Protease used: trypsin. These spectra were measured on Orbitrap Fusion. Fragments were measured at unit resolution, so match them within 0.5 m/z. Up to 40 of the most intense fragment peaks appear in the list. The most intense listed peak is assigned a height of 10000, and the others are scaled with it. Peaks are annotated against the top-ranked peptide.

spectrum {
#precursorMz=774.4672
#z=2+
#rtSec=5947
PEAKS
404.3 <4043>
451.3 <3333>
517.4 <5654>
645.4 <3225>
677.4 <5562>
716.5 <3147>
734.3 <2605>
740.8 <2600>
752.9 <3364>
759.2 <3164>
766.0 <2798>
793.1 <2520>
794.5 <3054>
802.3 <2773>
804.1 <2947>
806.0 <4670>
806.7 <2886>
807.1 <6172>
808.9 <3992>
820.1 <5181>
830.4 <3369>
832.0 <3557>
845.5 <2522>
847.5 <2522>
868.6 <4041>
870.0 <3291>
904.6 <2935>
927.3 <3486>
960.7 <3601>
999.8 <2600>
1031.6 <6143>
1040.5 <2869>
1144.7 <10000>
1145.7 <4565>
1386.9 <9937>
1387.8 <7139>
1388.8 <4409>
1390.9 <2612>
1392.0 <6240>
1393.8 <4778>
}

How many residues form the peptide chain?
Length: 11 residues.

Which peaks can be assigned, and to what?
y9 1031.6
y10 +L 1144.7
b1 +[TMTpro]-V 404.3
b3 +LQ 645.4
b4 +A 716.5
b5 +M 847.5
b6 +L 960.7
y4 or b2 517.4
y10 13C 1145.7

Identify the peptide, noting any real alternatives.
[TMTpro]-VLQAMLATQLR [99%]

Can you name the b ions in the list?
b1, b3, b4, b5 and b6.